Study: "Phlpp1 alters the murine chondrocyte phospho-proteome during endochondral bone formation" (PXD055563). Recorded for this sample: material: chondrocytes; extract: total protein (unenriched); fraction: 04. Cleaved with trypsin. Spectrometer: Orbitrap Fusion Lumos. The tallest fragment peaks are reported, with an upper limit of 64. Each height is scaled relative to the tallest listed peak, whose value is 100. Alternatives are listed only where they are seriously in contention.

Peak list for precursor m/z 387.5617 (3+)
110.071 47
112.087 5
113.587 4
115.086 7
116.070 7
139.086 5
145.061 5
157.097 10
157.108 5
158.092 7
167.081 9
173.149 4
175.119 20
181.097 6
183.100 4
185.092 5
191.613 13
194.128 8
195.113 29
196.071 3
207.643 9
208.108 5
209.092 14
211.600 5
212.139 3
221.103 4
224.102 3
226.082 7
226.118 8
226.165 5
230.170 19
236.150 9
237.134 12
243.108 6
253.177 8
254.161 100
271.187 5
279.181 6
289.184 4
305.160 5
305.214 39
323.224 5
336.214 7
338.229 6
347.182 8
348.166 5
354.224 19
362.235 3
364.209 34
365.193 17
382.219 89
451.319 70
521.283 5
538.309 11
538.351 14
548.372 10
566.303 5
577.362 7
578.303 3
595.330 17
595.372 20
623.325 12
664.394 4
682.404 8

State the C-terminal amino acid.
Lysine, i.e. K.

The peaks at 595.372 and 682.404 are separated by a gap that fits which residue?
The observed gap, 87.032, agrees with the residue mass of serine (S), 87.032.

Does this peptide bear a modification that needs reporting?
The answer is yes: a TMTpro tag on K8.

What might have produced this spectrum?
{"RPQPSGSK(+304.21)": "99%"}

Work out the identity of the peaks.
451.319 y(1); 226.165 y(1)++; 538.351 y(2); 595.372 y(3); 682.404 y(4); 254.161 b(2); 382.219 b(3); 191.613 b(3)++; 566.303 b(5); 623.325 b(6); 577.362 y(3)-H2O; 289.184 y(3)-H2O++; 664.394 y(4)-H2O; 236.150 b(2)-H2O; 237.134 b(2)-NH3; 364.209 b(3)-H2O; 365.193 b(3)-NH3; 183.100 b(3)-NH3++; 354.224 a(3); 538.309 a(5); 595.330 a(6); 145.061 internal-SG; 157.097 internal-PS-CO; 167.081 internal-PS-H2O; 185.092 internal-PS; 226.118 internal-PQ; 112.087 Imm-R-NH3; 305.214 tag ion

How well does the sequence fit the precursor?
The calculated m/z is 387.5617, so the error is -0.1 ppm.

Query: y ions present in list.
y1, y2, y3 and y4.

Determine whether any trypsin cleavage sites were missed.
Zero missed sites.

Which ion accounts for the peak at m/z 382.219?
Peak m/z 382.219 -> b(3): the first 3 residues (RPQ), charge 1+.